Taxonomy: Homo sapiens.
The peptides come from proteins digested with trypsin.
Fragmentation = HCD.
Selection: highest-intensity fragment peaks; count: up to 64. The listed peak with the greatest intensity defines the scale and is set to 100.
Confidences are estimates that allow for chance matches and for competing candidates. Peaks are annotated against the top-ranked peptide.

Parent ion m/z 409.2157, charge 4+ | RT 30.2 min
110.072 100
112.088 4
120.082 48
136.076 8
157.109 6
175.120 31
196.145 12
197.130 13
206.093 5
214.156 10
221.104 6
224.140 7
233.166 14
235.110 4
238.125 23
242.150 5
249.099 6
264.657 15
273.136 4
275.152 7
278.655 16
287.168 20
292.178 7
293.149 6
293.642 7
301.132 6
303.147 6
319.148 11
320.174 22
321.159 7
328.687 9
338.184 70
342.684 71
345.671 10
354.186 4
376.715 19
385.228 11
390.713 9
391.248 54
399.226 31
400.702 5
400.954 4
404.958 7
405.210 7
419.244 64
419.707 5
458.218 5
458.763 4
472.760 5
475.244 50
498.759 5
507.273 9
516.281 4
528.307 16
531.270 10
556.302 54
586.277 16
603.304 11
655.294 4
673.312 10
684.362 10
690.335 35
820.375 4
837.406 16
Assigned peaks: y1 at 175.120, y2 at 338.184, y3 at 475.244, y3^2+ at 238.125, y4 at 603.304, y5 at 690.335, y5^2+ at 345.671, y6 at 837.406, b2 at 320.174, b3 at 419.244, b4 at 556.302, b4^2+ at 278.655, b5 at 684.362, b5^2+ at 342.684, b6^2+ at 399.226, b7^2+ at 472.760, b8^2+ at 516.281, y1-18 at 157.109, y2-17 at 321.159, y3-17 at 458.218, y4-17 at 586.277, y4-17^2+ at 293.642, y5-17 at 673.312, y6-17 at 820.375, y8-17^2+ at 531.270, b2-17 at 303.147, b6-17^2+ at 390.713, b8-18^2+ at 507.273, a2 at 292.178, a3 at 391.248, a4 at 528.307, precursor-17^4+ at 404.958, internal QL-28 at 214.156, internal FS at 235.110, internal QL at 242.150, internal HY-28 at 273.136, internal HY at 301.132, Imm-H at 110.072, Imm-R-17 at 112.088, Imm-F at 120.082, Imm-Y at 136.076, precursor-17^4+ isotope at 405.210
ID: RYVHQLFSQHYR (confidence 99%)
Modifications: none | Elemental formula: C75H108N24O18 | Species: Homo sapiens | Neutral mass: 1632.834 Da | Order not shown by the fragments: R1-Y2